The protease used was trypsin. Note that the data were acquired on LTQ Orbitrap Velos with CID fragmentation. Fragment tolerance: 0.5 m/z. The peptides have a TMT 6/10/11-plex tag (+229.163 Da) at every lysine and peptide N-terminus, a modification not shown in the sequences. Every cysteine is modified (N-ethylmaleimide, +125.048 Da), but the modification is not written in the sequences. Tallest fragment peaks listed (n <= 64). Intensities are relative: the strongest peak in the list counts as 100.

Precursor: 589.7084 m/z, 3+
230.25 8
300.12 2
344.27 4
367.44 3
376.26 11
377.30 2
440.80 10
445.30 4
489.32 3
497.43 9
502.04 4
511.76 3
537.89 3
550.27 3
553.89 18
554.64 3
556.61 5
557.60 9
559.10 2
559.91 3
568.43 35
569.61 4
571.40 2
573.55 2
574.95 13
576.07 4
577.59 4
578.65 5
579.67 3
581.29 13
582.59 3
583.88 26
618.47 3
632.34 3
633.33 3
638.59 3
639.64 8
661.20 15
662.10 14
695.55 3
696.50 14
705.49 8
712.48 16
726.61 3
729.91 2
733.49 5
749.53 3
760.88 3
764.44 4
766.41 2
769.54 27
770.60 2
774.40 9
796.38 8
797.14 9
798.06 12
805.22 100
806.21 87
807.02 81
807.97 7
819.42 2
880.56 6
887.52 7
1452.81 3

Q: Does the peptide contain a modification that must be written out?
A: No, none to report.

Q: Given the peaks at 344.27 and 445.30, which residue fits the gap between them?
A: For a gap of 101.03, the match is threonine (T), with residue mass 101.05.

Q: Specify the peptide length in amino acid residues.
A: Number of residues: 9.

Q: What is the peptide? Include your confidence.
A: NTSELLFKK, 0.99

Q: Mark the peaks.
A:
376.26 y1
733.49 y2
367.44 y2++
880.56 y3
440.80 y3++
497.43 y4++
553.89 y5++
618.47 y6++
712.48 y8++
344.27 b1
445.30 b2
661.20 b4
774.40 b5
887.52 b6
696.50 b8++
583.88 parent-H2O+++
377.30 y1 iso1

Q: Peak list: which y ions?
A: y1, y2, y3, y4, y5, y6 and y8.